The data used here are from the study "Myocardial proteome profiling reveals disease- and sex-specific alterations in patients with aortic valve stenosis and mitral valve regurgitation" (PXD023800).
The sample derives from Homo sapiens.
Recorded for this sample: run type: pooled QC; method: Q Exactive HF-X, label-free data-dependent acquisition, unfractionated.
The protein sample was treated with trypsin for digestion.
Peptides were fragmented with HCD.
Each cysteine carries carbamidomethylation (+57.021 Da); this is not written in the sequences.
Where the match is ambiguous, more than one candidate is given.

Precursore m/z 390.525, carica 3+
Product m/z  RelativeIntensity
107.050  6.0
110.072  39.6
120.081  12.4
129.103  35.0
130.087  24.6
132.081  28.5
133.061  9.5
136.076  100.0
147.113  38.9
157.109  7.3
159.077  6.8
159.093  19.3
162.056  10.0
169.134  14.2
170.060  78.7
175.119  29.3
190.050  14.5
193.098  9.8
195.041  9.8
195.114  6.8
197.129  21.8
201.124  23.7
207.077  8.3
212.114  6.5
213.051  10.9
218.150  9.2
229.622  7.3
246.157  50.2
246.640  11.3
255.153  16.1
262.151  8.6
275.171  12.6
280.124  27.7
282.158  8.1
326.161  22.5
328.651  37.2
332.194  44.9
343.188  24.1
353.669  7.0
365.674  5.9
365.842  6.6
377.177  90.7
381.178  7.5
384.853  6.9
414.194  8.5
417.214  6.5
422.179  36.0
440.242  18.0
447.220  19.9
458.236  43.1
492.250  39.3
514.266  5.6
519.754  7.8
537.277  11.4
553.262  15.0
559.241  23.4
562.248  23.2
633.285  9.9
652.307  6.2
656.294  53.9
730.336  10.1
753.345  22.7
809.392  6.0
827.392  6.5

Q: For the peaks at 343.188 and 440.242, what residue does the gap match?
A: Here the gap is 97.054, a match for proline (P) with its residue mass of 97.053.

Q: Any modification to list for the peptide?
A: No, none to report.

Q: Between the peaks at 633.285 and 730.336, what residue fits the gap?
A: Here the gap is 97.051, a match for proline (P) with its residue mass of 97.053.

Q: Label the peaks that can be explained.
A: 147.113 -> y1+, 218.150 -> y2+, 275.171 -> y3+, 332.194 -> y4+, 447.220 -> y5+, 562.248 -> y6+, 633.285 -> y7+, 730.336 -> y8+, 365.674 -> y8++, 827.392 -> y9+, 414.194 -> y9++, 492.250 -> y10++, 343.188 -> b2+, 440.242 -> b3+, 129.103 -> y1-H2O+, 130.087 -> y1-NH3+, 201.124 -> y2-NH3+, 326.161 -> b2-NH3+, 212.114 -> b3-NH3++, 353.669 -> b6-NH3++, 384.853 -> p-NH3+++, 381.178 -> PPAD internal, 159.093 -> imm W

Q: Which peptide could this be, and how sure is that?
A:
1. WRPPADDGGAK: 0.90

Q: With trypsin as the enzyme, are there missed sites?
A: Zero missed sites.

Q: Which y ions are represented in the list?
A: y1, y2, y3, y4, y5, y6, y7, y8, y9 and y10.

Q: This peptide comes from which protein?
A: Titin (TTN, Q8WZ42), residues 27914 to 27924.

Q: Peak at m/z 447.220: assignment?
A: You are looking at y5+ at m/z 447.220, which corresponds to the last 5 residues (DGGAK), charge 1+.